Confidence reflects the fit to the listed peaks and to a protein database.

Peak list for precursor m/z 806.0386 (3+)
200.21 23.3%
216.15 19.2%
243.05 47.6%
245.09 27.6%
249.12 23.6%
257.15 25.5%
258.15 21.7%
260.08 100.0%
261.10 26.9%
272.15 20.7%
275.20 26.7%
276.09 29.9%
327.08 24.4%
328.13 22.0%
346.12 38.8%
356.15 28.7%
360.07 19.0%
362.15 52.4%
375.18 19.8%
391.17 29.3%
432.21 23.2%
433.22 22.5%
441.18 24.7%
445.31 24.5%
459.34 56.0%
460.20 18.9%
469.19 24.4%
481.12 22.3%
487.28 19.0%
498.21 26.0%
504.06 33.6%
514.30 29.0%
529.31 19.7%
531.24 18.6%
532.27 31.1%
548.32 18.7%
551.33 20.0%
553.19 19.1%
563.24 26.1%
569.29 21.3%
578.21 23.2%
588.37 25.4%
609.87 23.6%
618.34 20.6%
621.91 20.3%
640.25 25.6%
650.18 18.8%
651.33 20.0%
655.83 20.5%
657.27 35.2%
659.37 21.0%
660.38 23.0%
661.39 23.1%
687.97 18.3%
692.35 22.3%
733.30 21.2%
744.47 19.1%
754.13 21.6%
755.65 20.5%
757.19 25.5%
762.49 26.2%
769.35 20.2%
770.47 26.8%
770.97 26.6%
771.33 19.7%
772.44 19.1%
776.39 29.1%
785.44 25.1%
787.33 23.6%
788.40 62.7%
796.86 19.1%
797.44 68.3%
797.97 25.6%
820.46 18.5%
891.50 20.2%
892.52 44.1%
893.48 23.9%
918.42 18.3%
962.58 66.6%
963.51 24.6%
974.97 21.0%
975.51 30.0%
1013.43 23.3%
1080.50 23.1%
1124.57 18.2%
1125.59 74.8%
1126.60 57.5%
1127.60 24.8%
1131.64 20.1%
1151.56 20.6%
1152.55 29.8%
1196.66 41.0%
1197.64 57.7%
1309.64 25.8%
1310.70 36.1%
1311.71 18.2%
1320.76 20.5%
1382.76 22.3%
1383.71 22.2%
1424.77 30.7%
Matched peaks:
| m/z | ion |
|---|---|
| 243.05 | b2-NH3 |
| 260.08 | b2 |
| 276.09 | y2 |
| 391.17 | b3 |
| 514.30 | y4-H2O or y13+++ |
| 532.27 | y4 |
| 655.83 | y11++ |
| 661.39 | y5 |
| 744.47 | y6-H2O |
| 762.49 | y6 |
| 770.47 | y13++ |
| 891.50 | y7 |
| 892.52 | y15++ |
| 962.58 | y8 |
| 963.51 | y8 iso1 |
| 1013.43 | y17++ |
| 1125.59 | y9 |
| 1126.60 | y9 iso1 |
| 1196.66 | y10 |
| 1309.64 | y11 |
| 1424.77 | y12 |
Best candidate: MQMLEDEDDLAYAETEKKTR
Conf.: 99%
Formula: C100H162N26O39S2
Precursor error: +0.2 ppm
Intensity explained: 28%
Bonds covered: 14 of 19
Protein match: Cytoplasmic dynein 1 heavy chain 1 (DYNC1H1, Q14204)
Species: Homo sapiens

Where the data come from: Taxonomy: Homo sapiens. Proximity labeling with split TurboID in HEK293A cells co-transfected with NTD-RRP1B and CTD-PP1g, labeled with biotin for 4 h, to identify proteins near the RRP1B–PP1γ complex. Biotinylated proteins were affinity-purified and either digested on-bead or separated by SDS-PAGE. Sample details: strain: HEK293A; material: cells; genotype: co-transfected NTD-RRP1B and CTD-PP1g split TurboID; treatment: biotin labeling; time: 4 h biotin labeling; extract: streptavidin affinity purification, on-bead digestion. Digestion: trypsin. The measurements used LTQ Orbitrap as the mass spectrometer and HCD for fragmentation. Fragments were measured at unit resolution, so match them within 0.5 m/z.